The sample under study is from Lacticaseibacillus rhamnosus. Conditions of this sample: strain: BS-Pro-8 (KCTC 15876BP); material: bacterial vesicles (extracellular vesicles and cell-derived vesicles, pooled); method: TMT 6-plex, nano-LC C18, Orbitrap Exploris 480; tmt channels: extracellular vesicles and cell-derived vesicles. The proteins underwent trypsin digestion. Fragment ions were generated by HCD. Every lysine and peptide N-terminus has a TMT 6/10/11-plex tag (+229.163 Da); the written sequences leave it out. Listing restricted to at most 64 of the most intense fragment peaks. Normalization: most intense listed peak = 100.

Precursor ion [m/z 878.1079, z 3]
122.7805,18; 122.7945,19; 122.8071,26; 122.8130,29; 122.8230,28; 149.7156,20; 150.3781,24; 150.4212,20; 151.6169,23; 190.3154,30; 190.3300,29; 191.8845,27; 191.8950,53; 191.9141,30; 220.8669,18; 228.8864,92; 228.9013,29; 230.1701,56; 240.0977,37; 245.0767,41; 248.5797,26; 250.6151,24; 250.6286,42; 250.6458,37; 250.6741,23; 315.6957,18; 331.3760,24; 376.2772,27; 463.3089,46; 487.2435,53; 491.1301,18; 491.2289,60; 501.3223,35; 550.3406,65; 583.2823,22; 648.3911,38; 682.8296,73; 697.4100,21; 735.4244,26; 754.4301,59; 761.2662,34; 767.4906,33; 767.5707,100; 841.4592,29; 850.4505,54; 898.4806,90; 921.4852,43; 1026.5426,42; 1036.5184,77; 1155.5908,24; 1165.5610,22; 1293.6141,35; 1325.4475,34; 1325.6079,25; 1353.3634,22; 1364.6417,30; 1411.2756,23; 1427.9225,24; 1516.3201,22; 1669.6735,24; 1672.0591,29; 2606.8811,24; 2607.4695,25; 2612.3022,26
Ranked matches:
1. TGIFSDADEQALEQGSGFSSK, 0.99
Molecular formula: C108[13C]8H180N26[15N]2O41; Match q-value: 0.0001; Protein match: NCS2 family permease (BWR10_00820, A0A0D6UBY4); Residues: 310-330; Taxon: Lacticaseibacillus rhamnosus; Measured neutral mass: 2631.302 Da; Order not fixed by the main ion series: T1-I3
Identified fragments:
376.2772	y1
463.3089	y2
550.3406	y3
697.4100	y4
754.4301	y5
841.4592	y6
898.4806	y7
1026.5426	y8
1155.5908	y9
501.3223	b3
648.3911	b4
735.4244	b5
850.4505	b6
921.4852	b7
1036.5184	b8
1165.5610	b9
1293.6141	b10
1364.6417	b11
230.1701	intact tag